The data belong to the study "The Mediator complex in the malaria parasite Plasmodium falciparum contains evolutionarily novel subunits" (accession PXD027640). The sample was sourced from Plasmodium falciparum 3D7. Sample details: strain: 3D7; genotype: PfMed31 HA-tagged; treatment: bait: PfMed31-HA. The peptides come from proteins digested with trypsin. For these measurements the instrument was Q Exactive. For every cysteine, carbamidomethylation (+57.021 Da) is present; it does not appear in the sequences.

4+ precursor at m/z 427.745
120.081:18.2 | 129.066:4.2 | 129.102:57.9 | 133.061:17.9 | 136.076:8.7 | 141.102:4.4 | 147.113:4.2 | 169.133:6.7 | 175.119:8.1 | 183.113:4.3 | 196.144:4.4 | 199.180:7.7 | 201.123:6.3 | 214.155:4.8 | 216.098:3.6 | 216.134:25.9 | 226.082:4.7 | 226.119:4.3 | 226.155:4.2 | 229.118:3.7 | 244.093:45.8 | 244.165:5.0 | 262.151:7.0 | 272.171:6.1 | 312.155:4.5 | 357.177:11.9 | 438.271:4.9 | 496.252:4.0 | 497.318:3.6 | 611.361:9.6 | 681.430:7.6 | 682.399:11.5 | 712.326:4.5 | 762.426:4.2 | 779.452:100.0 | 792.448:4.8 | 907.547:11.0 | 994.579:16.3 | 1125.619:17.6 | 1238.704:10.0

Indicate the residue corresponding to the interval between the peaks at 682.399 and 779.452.
The residue mass of proline (P) is 97.053, which matches the gap of 97.053.

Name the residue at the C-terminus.
Arginine (R).

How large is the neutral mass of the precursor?
A neutral mass of 1706.951 Da follows from (m/z − 1.00728) × 4.

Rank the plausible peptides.
1. IDQIIMSKPAGGPKPR, probability 99%

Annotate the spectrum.
779.452 y8
244.093 internal-DQ
216.134 internal-SK
1125.619 y11
994.579 y10
357.177 b3
682.399 y7
907.547 y9
1238.704 y12
611.361 y6
175.119 y1
201.123 a2
272.171 y2
226.119 internal-PAG
762.426 y8-NH3
226.155 internal-KP
129.066 internal-AG
229.118 b2
497.318 y4
216.098 internal-DQ-CO